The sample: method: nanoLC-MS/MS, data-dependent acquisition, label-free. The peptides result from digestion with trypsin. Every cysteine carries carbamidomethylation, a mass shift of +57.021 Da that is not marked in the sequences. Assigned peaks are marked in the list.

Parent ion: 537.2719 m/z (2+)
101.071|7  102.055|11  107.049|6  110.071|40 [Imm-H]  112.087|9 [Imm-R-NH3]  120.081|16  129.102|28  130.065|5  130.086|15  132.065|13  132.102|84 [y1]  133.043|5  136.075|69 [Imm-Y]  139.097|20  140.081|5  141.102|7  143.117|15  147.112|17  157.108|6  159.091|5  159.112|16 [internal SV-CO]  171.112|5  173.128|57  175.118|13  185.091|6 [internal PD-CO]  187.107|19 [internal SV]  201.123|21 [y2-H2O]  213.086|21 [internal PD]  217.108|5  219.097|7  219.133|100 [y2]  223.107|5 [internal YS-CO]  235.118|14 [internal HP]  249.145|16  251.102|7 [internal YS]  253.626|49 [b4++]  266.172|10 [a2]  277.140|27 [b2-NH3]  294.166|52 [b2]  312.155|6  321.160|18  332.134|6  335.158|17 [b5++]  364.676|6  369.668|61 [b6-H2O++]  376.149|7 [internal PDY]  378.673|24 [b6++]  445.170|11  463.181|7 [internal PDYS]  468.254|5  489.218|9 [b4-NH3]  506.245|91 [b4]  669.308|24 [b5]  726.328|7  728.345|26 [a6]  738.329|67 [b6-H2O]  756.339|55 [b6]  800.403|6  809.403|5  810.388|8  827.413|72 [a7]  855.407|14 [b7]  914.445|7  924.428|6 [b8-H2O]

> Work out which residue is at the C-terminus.
Leucine or isoleucine (L/I)

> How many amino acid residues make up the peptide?
Number of residues: 9.

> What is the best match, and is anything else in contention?
1. RHPDYSVSL 0.99

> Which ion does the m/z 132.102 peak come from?
Assignment for m/z 132.102: y1, i.e. the last residue (L), charge 1+.

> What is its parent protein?
Albumin (Alb, P02770), residues 361 to 369.

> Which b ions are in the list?
b2, b4, b5, b6 and b7.